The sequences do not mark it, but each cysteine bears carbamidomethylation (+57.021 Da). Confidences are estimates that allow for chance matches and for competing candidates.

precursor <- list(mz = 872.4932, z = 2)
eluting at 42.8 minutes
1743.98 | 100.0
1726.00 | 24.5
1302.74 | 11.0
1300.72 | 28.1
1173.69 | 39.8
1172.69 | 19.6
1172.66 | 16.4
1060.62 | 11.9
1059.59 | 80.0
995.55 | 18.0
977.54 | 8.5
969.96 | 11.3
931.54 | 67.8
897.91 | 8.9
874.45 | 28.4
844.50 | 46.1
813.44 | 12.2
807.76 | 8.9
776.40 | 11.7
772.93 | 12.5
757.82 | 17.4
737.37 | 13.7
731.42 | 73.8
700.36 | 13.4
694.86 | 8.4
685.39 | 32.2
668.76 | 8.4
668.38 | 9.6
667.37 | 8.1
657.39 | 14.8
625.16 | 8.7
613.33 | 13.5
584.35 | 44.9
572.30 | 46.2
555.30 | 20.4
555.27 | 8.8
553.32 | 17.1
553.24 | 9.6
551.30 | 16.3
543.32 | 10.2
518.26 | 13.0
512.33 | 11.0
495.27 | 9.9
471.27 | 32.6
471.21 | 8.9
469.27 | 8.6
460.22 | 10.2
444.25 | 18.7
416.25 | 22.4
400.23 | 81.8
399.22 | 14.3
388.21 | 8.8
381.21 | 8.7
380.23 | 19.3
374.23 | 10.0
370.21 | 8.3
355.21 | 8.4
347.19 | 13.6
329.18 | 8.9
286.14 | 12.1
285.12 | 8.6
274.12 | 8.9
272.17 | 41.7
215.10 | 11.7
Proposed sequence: LSSGVQIQSLFLAQPR
Confidence in the match: 0.99
Molecular formula: C78H130N22O23 | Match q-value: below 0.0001 | Protein match: Bifunctional glutamine synthetase adenylyltransferase/adenylyl-removing enzyme (glnE, Q9A4S7) | Organism: Caulobacter vibrioides | Order not shown by the fragments: L1-V5, P15-R16
Peak identities: 272.17 y2, 329.18 int IQS, 370.21 int QIQ, 400.23 y3, 444.25 b5, 471.27 y4, 555.27 b6-NH3, 572.30 b6, 584.35 y5, 657.39 a7, 667.37 b7-H2O, 685.39 b7, 731.42 y6, 813.44 b8, 844.50 y7, 931.54 y8, 995.55 b10-H2O, 1059.59 y9, 1172.69 y10, 1300.72 y11

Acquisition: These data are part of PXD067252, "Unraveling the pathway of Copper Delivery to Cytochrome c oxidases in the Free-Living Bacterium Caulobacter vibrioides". Source organism: Caulobacter vibrioides NA1000. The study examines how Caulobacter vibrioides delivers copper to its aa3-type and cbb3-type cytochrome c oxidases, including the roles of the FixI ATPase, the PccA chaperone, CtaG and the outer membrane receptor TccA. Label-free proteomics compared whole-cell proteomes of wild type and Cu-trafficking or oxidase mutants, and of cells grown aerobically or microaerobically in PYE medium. Experimental condition: strain: NA1000; material: whole cells. Proteolytic enzyme: trypsin. Acquisition instrument: timsTOF Pro.